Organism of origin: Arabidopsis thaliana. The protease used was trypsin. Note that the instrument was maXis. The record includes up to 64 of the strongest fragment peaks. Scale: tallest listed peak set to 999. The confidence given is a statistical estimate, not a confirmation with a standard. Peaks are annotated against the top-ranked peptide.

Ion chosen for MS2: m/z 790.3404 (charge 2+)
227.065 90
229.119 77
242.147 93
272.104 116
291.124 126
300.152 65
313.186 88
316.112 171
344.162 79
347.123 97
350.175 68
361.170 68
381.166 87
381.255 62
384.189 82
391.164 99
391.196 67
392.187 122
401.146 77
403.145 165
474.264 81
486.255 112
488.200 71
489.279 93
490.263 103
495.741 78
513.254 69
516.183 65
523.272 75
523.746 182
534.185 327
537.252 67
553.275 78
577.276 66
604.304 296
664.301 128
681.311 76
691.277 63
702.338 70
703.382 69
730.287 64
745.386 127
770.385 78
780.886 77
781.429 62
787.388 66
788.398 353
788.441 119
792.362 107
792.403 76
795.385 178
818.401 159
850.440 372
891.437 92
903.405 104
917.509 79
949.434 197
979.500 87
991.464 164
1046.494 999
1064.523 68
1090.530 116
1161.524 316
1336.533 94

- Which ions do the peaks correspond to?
  - y9, 1046.494
- b5, 534.185
- y10, 1161.524
- y5, 604.304
- y8, 949.434
- y9++, 523.746
- AED internal, 316.112
- SAED internal, 403.145
- y7, 818.401
- b3-H2O, 272.104
- y4, 489.279
- b4-H2O, 401.146
- y12++, 681.311
- y6, 703.382
- b5-H2O, 516.183

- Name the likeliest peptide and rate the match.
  {"MSAEDPMDVDNSLR": 0.99}

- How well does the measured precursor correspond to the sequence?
  The calculated m/z equals 790.3400; accordingly, the error equals +0.5 ppm.

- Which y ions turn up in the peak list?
  y4, y5, y6, y7, y8, y9, y10 and y12.